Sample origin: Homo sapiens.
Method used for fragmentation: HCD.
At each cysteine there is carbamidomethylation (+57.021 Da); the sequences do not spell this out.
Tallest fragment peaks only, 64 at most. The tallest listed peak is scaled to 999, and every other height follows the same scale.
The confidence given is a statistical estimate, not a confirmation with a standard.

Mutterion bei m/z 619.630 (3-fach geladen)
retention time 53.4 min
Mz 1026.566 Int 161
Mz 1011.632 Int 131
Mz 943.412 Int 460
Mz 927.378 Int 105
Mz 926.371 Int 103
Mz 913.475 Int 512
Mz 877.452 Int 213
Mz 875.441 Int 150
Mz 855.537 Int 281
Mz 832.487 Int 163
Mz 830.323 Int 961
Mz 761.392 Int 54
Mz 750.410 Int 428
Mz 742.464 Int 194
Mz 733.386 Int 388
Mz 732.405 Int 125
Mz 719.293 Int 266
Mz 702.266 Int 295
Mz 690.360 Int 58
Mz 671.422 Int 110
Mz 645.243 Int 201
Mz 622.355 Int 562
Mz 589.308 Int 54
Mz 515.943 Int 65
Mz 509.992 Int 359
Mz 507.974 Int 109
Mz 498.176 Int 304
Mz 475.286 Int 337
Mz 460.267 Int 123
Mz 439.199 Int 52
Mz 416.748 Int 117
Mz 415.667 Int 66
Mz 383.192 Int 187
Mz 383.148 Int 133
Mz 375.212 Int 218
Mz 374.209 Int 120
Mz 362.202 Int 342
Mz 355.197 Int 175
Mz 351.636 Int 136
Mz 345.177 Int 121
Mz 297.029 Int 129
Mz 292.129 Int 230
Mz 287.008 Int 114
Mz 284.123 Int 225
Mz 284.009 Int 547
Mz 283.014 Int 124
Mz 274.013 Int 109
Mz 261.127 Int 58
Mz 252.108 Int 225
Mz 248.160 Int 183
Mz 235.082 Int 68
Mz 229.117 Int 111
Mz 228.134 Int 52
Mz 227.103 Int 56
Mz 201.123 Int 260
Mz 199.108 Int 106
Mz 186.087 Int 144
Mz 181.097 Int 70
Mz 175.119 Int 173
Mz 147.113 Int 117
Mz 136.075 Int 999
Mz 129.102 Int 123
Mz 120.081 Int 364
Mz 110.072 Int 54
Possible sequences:
* NHMDFGQLYQFLNTK picked at isotope +1, probability 0.90
Molecular formula: C84H122N22O24S | Observed mass: 1855.868 Da (M+1 peak) | Order not fixed by the main ion series: N1-H2
Interpreted peaks:
Mz 1026.566 Int 161 [y8]
Mz 1011.632 Int 131 [unknown]
Mz 943.412 Int 460 [b8]
Mz 927.378 Int 105 [unknown]
Mz 926.371 Int 103 [unknown]
Mz 913.475 Int 512 [y7]
Mz 877.452 Int 213 [unknown]
Mz 875.441 Int 150 [unknown]
Mz 855.537 Int 281 [unknown]
Mz 832.487 Int 163 [unknown]
Mz 830.323 Int 961 [b7]
Mz 761.392 Int 54 [unknown]
Mz 750.410 Int 428 [y6]
Mz 742.464 Int 194 [unknown]
Mz 733.386 Int 388 [y6-NH3]
Mz 732.405 Int 125 [y6-H2O]
Mz 719.293 Int 266 [unknown]
Mz 702.266 Int 295 [b6]
Mz 690.360 Int 58 [unknown]
Mz 671.422 Int 110 [unknown]
Mz 645.243 Int 201 [b5]
Mz 622.355 Int 562 [y5]
Mz 589.308 Int 54 [unknown]
Mz 515.943 Int 65 [unknown]
Mz 509.992 Int 359 [unknown]
Mz 507.974 Int 109 [unknown]
Mz 498.176 Int 304 [b4]
Mz 475.286 Int 337 [y4]
Mz 460.267 Int 123 [unknown]
Mz 439.199 Int 52 [int. YQF]
Mz 416.748 Int 117 [unknown]
Mz 415.667 Int 66 [b7++]
Mz 383.192 Int 187 [unknown]
Mz 383.148 Int 133 [b3]
Mz 375.212 Int 218 [unknown]
Mz 374.209 Int 120 [unknown]
Mz 362.202 Int 342 [y3]
Mz 355.197 Int 175 [unknown]
Mz 351.636 Int 136 [b6++]
Mz 345.177 Int 121 [y3-NH3]
Mz 297.029 Int 129 [unknown]
Mz 292.129 Int 230 [int. YQ]
Mz 287.008 Int 114 [unknown]
Mz 284.123 Int 225 [unknown]
Mz 284.009 Int 547 [unknown]
Mz 283.014 Int 124 [unknown]
Mz 274.013 Int 109 [unknown]
Mz 261.127 Int 58 [unknown]
Mz 252.108 Int 225 [b2]
Mz 248.160 Int 183 [y2]
Mz 235.082 Int 68 [b2-NH3]
Mz 229.117 Int 111 [unknown]
Mz 228.134 Int 52 [int. LN]
Mz 227.103 Int 56 [unknown]
Mz 201.123 Int 260 [unknown]
Mz 199.108 Int 106 [unknown]
Mz 186.087 Int 144 [int. GQ]
Mz 181.097 Int 70 [unknown]
Mz 175.119 Int 173 [unknown]
Mz 147.113 Int 117 [y1]
Mz 136.075 Int 999 [Y immonium]
Mz 129.102 Int 123 [y1-H2O]
Mz 120.081 Int 364 [F immonium]
Mz 110.072 Int 54 [H immonium]